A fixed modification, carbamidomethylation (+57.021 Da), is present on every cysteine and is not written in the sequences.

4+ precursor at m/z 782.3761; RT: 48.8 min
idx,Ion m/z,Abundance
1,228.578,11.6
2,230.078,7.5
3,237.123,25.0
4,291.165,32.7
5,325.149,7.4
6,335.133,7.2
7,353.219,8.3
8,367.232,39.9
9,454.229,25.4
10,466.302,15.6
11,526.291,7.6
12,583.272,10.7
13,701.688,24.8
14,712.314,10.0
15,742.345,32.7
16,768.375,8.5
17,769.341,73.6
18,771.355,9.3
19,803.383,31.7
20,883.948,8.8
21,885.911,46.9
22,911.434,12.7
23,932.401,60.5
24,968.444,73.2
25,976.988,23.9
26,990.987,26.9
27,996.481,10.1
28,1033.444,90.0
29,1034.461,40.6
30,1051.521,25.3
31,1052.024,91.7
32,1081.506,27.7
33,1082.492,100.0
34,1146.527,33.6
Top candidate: GGDELNRPEPGKNYGWPLITYGEEYSGK
Confidence in the match: 90%
Elemental formula: C140H204N36O46; Monoisotopic mass: 3125.4730 Da; Precursor error: +0.7 ppm; Share of listed intensity explained: 50%; Bond coverage: 12 of 27; Source protein: Glucose / sorbosone dehydrogenase (CCNA_01575, A0A0H3C7S1); Protein positions: 275-302; Taxon: Caulobacter vibrioides; Neutral mass: 3125.475 Da; Order taken from the database: G1-D3, E4-R7, P8-E9, P10-W16, P17-L18, S26-K28
Fragment ions: 230.078 b3 | 291.165 y3 | 335.133 NYG internal | 454.229 y4 | 583.272 y5 | 712.314 y6 | 742.345 b7 | 769.341 y7 | 885.911 b16(2+) | 932.401 y8 | 968.444 b9 | 990.987 b18(2+) | 1033.444 y9 | 1146.527 y10

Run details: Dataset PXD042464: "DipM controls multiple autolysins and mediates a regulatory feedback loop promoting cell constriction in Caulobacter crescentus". The sample originates from Caulobacter vibrioides. Recorded for this sample: strain: NA1000 derivative; material: cells; extract: anti-FLAG co-immunoprecipitation after formaldehyde crosslinking. Digestion was done with trypsin. These are HCD spectra acquired on Q Exactive Plus.